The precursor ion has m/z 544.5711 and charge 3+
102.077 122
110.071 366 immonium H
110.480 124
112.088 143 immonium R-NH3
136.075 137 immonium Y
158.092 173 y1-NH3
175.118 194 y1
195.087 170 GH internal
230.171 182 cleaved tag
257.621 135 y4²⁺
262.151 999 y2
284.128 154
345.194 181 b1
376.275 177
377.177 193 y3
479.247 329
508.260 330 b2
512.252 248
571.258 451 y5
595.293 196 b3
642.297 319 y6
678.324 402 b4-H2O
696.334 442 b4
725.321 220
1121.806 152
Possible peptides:
1) (+229.16)-DYSTM(+15.99)M(+15.99)AGHDSR (0.99)
Mods: a TMT 6/10/11-plex tag on the N-terminus, oxidation on M5 and oxidation on M6
Formula: C62[13C]4H103N18[15N]O25S2
Error: -0.2 ppm
Backbone bonds with an ion: 10 of 11
Source protein: Integrin beta (ITGB4, A0A8V1AKU8)
Species: Gallus gallus
Order not shown by the fragments: none

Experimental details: The sample analysed here came from Gallus gallus. The sample: strain: specific-pathogen-free chicken; material: bursa of Fabricius; fraction: 8. The digestion used trypsin. Measured on Q Exactive Plus (HCD).